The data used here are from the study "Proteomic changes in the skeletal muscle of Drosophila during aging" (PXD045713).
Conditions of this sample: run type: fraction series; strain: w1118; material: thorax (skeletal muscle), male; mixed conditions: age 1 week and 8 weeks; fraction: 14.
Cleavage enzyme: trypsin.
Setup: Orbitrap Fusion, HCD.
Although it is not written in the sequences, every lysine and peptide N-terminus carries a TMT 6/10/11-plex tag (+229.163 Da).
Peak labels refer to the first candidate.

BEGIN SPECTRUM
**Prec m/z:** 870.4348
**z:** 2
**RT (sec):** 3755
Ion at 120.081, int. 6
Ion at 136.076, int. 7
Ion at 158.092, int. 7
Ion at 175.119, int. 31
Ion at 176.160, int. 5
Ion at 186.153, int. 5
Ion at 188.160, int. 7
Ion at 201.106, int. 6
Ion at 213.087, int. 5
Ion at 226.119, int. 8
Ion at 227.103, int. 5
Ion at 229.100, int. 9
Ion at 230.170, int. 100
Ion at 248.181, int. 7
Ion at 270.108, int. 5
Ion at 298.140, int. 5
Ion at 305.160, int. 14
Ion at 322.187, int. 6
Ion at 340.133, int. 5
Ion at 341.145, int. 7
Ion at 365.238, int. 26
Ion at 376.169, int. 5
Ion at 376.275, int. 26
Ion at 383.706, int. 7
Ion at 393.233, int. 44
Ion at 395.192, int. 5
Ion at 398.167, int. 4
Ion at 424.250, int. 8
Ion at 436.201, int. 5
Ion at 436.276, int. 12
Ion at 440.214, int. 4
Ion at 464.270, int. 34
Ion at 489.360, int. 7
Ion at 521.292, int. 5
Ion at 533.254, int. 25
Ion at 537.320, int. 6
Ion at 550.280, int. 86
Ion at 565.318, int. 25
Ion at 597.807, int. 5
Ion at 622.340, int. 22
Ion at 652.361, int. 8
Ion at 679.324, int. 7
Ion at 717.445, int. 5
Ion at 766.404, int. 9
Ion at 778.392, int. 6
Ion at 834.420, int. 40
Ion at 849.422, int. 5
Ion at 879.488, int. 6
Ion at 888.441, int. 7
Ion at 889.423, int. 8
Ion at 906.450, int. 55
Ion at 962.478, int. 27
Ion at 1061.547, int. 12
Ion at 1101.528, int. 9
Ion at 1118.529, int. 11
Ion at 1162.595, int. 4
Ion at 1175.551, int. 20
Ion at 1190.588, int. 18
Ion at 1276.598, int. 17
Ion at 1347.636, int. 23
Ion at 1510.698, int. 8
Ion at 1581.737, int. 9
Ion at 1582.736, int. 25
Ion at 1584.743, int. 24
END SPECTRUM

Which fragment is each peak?
175.12 (y(1) +R); 322.19 (y(2) +F); 550.28 (y(4) +PM); 679.32 (y(5) +E); 778.39 (y(6) +V); 906.45 (y(7) +Q); 1118.53 (y(9) +PD); 1175.55 (y(10) +G); 1276.60 (y(11) +T); 1347.64 (y(12) +A); 393.23 (b(1) +Y); 464.27 (b(2) +A); 565.32 (b(3) +T); 622.34 (b(4) +G); 834.42 (b(6) +PD); 962.48 (b(7) +Q); 1061.55 (b(8) +V); 1190.59 (b(9) +E); 158.09 (y(1)-NH3); 305.16 (y(2)-NH3); 436.20 (y(3)-NH3); 533.25 (y(4)-NH3); 888.44 (y(7)-H2O); 889.42 (y(7)-NH3); 365.24 (a(1)); 436.28 (a(2)); 537.32 (a(3)); 1162.60 (a(9)); 201.11 (int(PM-CO)); 213.09 (int(PD)); 227.10 (int(EP)); 229.10 (int(PM)); 270.11 (int(GPD)); 341.15 (int(PDQ)); 376.17 (int(PMF)); 398.17 (int(GPDQ)); 440.21 (int(PDQV)); 120.08 (F immonium); 136.08 (Y immonium); 230.17 (whole tag)

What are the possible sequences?
1. YATGPDQVEPMFR (prob. 99%)

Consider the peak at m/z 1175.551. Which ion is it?
The signal at m/z 1175.551 corresponds to y(10), namely the last 10 residues (GPDQVEPMFR), charge 1+.

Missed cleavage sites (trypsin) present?
The peptide contains none.